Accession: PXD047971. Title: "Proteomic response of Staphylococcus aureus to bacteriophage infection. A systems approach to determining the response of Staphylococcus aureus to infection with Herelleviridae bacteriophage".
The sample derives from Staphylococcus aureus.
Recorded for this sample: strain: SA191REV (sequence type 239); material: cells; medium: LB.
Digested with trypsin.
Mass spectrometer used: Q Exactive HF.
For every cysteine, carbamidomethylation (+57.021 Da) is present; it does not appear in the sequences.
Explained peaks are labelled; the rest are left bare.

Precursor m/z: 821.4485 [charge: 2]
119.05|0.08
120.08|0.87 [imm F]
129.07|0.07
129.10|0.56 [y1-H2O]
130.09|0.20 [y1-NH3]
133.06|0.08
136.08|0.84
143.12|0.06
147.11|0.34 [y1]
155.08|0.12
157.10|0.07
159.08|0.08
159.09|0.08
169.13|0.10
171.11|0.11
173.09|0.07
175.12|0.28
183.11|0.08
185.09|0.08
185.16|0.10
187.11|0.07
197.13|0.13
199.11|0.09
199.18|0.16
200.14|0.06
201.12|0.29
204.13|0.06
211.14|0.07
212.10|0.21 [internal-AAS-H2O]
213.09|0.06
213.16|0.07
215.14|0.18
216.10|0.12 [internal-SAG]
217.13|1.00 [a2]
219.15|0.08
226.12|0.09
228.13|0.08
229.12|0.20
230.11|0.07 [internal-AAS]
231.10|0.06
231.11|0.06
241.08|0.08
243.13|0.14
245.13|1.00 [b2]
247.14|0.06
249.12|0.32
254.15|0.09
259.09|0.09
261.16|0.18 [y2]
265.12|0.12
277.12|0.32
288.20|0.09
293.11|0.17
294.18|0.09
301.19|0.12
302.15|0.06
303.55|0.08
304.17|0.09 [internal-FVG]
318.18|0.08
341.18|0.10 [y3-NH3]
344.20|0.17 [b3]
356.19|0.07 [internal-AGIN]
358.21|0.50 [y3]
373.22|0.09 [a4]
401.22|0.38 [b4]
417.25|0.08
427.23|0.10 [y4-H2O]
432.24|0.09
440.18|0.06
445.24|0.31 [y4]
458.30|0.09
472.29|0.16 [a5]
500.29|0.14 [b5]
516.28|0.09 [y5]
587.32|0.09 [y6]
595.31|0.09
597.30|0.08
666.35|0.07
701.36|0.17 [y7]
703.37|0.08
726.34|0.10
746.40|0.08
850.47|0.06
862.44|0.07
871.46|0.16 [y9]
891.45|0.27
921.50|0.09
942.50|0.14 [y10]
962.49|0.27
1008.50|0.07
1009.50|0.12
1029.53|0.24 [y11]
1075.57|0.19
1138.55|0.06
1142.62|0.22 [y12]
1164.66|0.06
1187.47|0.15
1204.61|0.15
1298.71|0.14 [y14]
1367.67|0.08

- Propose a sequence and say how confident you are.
  * PFVGVLSAGINAASPNK, probability 99%

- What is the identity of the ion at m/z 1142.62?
  The annotation at m/z 1142.62 is y12, which stands for the last 12 residues (LSAGINAASPNK), charge 1+.